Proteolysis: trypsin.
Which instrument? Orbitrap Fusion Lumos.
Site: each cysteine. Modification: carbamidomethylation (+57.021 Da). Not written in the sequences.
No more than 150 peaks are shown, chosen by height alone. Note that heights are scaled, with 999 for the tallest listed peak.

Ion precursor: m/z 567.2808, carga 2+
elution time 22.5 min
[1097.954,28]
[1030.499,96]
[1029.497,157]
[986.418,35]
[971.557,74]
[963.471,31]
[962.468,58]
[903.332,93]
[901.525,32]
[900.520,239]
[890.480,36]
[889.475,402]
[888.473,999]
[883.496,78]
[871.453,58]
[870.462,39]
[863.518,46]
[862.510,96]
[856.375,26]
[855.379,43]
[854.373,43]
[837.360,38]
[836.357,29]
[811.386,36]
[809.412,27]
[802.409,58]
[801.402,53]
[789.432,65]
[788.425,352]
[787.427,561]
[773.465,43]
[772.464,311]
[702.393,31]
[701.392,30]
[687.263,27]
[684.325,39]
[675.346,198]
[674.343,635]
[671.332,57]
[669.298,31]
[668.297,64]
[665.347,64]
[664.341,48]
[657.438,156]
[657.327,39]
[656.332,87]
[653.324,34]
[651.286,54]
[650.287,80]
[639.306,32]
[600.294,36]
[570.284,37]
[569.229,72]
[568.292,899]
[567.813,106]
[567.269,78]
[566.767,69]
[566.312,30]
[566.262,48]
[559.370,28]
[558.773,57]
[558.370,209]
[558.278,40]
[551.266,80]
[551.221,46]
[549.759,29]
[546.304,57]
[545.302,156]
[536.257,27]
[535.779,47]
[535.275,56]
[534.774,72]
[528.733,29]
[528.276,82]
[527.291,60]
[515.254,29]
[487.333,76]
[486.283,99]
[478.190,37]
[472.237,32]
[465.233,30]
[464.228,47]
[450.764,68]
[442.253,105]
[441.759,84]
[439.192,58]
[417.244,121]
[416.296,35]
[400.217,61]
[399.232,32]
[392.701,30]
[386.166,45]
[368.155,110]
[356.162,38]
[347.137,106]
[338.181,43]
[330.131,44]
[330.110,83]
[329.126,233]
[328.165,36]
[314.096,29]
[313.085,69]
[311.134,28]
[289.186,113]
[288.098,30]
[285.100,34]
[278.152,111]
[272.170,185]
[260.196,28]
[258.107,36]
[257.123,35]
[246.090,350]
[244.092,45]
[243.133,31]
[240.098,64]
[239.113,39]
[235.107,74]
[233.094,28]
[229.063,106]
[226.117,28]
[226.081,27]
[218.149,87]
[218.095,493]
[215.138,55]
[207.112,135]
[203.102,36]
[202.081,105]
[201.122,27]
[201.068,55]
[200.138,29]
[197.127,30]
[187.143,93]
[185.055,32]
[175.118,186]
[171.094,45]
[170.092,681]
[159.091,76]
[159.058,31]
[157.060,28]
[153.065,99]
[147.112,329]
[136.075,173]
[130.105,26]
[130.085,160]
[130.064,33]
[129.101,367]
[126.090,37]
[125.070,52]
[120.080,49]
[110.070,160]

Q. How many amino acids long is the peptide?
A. Length: 10 residues.

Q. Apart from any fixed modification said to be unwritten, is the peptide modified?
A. No modification to report.

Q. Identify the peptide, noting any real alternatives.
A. NMTIEQQAAK (secure, 99%)

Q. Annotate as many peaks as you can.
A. 129.101 y1-H2O | 130.085 y1-NH3 | 130.105 y1-H2O M+1 | 147.112 y1 | 187.143 int. TI-CO | 197.127 int. TI-H2O | 200.138 y2-H2O | 201.122 y2-NH3 | 215.138 int. TI | 218.095 a2 | 218.149 y2 | 229.063 b2-NH3 | 233.094 int. MT | 240.098 int. EQ-H2O | 243.133 int. IE | 246.090 b2 | 257.123 int. QQ | 258.107 int. EQ | 289.186 y3 | 329.126 b3-H2O | 330.110 b3-NH3 | 330.131 b3-H2O M+1 | 347.137 b3 | 368.155 int. EQQ-H2O | 386.166 int. EQQ | 399.232 y4-H2O | 400.217 y4-NH3 | 417.244 y4 | 472.237 int. TIEQ | 528.276 y5-NH3 | 545.302 y5 | 546.304 y5 M+1 | 558.278 p-H2O++ | 558.773 p-NH3++ | 656.332 y6-H2O | 674.343 y6 | 675.346 y6 M+1 | 787.427 y7 | 788.425 y7 M+1 | 789.432 y7 M+2 | 870.462 y8-H2O | 871.453 y8-NH3 | 888.473 y8 | 889.475 y8 M+1 | 890.480 y8 M+2
Probably co-isolated: SNEHTVWMK/2 at m/z 566.26, with 202.081 b2 | 278.152 y2 | 464.228 y3 | 569.229 b5 | 664.341 y5 | 668.297 b6 | 801.402 y6 | 854.373 b7